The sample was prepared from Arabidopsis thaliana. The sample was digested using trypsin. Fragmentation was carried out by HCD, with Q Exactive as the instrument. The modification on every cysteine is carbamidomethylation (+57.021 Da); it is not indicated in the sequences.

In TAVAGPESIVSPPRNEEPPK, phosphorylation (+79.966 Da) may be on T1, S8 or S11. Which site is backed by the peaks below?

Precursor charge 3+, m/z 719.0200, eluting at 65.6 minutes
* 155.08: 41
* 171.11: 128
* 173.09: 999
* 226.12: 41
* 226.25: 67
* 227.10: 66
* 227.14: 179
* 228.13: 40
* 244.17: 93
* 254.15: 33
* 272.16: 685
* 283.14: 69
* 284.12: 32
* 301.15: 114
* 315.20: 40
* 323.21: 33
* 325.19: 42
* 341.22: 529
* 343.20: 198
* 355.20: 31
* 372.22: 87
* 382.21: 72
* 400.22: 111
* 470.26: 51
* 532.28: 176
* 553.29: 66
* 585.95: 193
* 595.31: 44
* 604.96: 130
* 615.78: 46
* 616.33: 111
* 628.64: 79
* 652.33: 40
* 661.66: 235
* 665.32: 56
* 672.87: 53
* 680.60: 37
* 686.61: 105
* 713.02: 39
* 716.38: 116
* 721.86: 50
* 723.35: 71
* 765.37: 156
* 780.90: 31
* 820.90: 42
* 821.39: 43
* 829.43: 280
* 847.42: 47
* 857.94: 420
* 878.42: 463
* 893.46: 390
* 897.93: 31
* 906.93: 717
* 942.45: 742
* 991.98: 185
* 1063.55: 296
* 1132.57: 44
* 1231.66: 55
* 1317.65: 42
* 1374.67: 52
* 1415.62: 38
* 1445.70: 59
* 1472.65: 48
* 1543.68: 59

Site = S11; peptide = TAVAGPESIVS[Phospho]PPRNEEPPK. y10²⁺ at 615.78 and y11²⁺ at 665.32 can be explained by S11 but not by S8. Placement on S11 fits b2 at 173.09, y16²⁺ at 906.93 and y17²⁺ at 942.45; placement on T1 does not.

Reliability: confident, 99%
Annotated peaks: 244.17 y2, 341.22 y3, 171.11 y3²⁺, 470.26 y4, 1063.55 y9, 532.28 y9²⁺, 615.78 y10²⁺, 665.32 y11²⁺, 765.37 y13²⁺, 878.42 y15²⁺, 906.93 y16²⁺, 942.45 y17²⁺, 628.64 y17³⁺, 991.98 y18²⁺, 661.66 y18³⁺, 173.09 b2, 272.16 b3, 343.20 b4, 400.22 b5, 721.86 b14²⁺, 227.14 y2-NH3, 323.21 y3-H2O, 1132.57 y10-H3PO4, 616.33 y11-H3PO4²⁺, 716.38 y13-H3PO4²⁺, 780.90 y14-H3PO4²⁺, 821.39 y14-NH3²⁺, 829.43 y15-H3PO4²⁺, 857.94 y16-H3PO4²⁺, 897.93 y16-H2O²⁺, 893.46 y17-H3PO4²⁺, 155.08 b2-H2O, 254.15 b3-H2O, 325.19 b4-H2O, 382.21 b5-H2O, 672.87 b14-H3PO4²⁺, 315.20 a4, 372.22 a5, 713.02 parent-H2O³⁺, 226.12 internal AGP, 227.10 internal PE, 228.13 internal VAG, 284.12 internal GPE